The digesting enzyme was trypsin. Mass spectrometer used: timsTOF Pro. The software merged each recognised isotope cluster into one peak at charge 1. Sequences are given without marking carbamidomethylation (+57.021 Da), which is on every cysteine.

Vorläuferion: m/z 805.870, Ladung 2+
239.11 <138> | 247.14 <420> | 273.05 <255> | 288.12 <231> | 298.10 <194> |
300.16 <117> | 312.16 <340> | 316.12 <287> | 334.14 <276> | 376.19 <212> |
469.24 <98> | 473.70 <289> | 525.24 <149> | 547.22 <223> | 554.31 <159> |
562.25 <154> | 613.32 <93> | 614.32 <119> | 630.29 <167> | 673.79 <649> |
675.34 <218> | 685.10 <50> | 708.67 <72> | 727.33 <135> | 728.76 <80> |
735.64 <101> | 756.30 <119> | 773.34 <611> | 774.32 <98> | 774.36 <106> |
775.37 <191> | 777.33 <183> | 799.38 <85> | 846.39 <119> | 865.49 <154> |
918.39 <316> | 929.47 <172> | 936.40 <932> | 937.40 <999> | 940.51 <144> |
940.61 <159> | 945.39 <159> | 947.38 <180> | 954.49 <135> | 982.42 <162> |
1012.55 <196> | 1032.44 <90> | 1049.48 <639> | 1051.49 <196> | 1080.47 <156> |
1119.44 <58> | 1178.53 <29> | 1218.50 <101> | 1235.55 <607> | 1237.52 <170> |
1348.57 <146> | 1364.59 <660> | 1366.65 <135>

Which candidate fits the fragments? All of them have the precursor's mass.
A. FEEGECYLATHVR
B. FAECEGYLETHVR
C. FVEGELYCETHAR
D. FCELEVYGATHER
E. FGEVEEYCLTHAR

Best fit: C

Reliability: confident, 99%
Labelled peaks:
773.34: y6+
936.40: y7+
1049.48: y8+
525.24: y8++
1178.53: y9+
1235.55: y10+
1364.59: y11+
247.14: b2+
376.19: b3+
562.25: b5+
675.34: b6+
756.30: y6-NH3+
918.39: y7-H2O+
1032.44: y8-NH3+
1218.50: y10-NH3+
673.79: y11-H2O++
937.40: y7+ M+1